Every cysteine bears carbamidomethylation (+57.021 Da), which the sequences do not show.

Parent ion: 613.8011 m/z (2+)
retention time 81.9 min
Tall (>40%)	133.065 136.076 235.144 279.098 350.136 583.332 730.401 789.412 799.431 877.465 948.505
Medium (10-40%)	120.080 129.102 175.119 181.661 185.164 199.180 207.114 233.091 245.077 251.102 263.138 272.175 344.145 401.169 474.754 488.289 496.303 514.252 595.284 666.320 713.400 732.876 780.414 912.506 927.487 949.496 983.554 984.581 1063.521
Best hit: YDAFFSLAHR
Certainty: 99%
Modifications: none | Elemental formula: C58H79N15O15 | Error: -0.3 ppm | Cleavages seen: 7 of 9 | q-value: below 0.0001 | Precursor neutral mass: 1225.588 Da | Residues whose order the peaks leave open: L7-H9
Identified fragments:
y1 175.119
y4 496.303
y5 583.332
y6 730.401
y7 877.465
y8 948.505
y8++ 474.754
y9 1063.521
b2 279.098
b3 350.136
a2 251.102
Imm-F 120.080
Imm-Y 136.076

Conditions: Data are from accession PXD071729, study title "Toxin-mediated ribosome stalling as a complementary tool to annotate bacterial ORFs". Sampled organism(s): Mycobacterium tuberculosis H37Rv. Proteolytic enzyme: trypsin. The instrument was Orbitrap Eclipse.